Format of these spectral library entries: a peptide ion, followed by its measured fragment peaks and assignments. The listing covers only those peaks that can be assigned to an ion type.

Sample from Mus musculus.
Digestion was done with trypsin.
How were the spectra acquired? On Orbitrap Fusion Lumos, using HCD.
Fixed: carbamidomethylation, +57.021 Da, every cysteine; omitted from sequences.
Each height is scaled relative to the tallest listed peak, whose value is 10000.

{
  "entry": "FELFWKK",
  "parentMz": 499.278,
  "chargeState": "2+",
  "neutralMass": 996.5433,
  "mzs": [120.081, 249.123, 129.102, 277.118, 721.439, 147.113, 102.055, 159.091, 130.086, 275.208, 850.480, 608.351, 315.182, 461.284, 390.202, 334.155],
  "intensities": [10000, 3638, 3240, 2385, 1595, 1467, 1287, 1035, 1027, 949, 909, 862, 785, 768, 301, 259],
  "ion": ["Imm-F", "a2", "y1-H2O", "b2", "y5", "y1", "Imm-E", "Imm-W", "y1-NH3", "y2", "y6", "y4", "int(WK)", "y3", "b3", "int(FW)"]
}
Estimated probability: 0.99

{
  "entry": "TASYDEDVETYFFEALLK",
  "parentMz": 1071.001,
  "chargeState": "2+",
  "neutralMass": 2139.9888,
  "mzs": [1260.651, 173.092, 366.129, 1131.604, 145.097, 260.123, 242.113, 223.108, 1359.711, 444.320, 136.076, 867.498, 251.102, 1030.561, 1474.726, 573.361, 260.196, 720.425, 520.203, 120.081, 405.174, 373.280, 1603.794, 279.098, 245.075, 1718.785, 360.103, 782.277, 538.212, 147.113, 1242.648, 408.140, 129.102, 1457.717, 314.171, 215.101, 159.077, 277.120, 130.086, 344.143],
  "intensities": [10000, 8125, 5664, 5449, 5410, 4990, 4880, 4861, 4338, 4272, 4224, 4094, 4004, 3625, 3103, 3015, 2791, 2722, 2532, 2466, 2343, 2177, 2158, 2078, 1793, 1313, 1306, 1304, 1174, 1118, 1027, 967, 931, 902, 639, 632, 608, 605, 599, 569],
  "ion": ["y10", "b2", "int(SYD)", "y9", "a2", "b3", "b3-H2O", "int(SY-CO)", "y11", "y4", "Imm-Y", "y7", "int(SY)", "y8", "y12", "y5", "y2", "y6", "b5-H2O", "Imm-F", "b4-H2O", "y3", "y13", "int(YD)", "int(DE)", "y14", "int(DED)", "b7", "b5", "y1", "y10-H2O", "int(YDE)", "y1-H2O", "y12-NH3", "int(EAL)", "int(DV)", "int(AS)", "int(FE)", "y1-NH3", "int(EDV)"]
}
Estimated probability: 0.99